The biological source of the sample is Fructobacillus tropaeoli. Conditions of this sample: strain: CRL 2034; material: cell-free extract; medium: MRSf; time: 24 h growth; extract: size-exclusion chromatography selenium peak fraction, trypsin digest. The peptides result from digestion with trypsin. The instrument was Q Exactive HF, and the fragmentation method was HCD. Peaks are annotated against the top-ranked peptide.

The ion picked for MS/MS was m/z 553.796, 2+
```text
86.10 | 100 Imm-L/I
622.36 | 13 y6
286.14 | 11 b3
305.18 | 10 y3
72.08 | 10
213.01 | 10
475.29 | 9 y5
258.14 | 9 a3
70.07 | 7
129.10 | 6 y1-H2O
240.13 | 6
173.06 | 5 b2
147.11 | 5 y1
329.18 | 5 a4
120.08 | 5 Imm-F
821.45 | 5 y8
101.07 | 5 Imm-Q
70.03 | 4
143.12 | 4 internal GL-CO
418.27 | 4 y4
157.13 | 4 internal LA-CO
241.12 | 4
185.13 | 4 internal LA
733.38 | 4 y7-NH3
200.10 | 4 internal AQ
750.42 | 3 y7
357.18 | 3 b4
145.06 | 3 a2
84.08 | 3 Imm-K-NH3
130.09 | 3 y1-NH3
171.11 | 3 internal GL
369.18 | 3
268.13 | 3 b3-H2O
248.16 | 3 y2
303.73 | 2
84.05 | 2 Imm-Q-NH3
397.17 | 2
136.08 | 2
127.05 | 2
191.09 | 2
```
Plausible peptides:
1. N(+0.98)GLAQFGLGTK, 0.98
Modifications: deamidation on N1 | Elemental formula: C49H79N13O16 | Intensity explained: 82% | Bond coverage: 9 of 10 | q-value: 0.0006 | Neutral mass: 1105.577 Da | Residues whose order the peaks leave open: N1-G2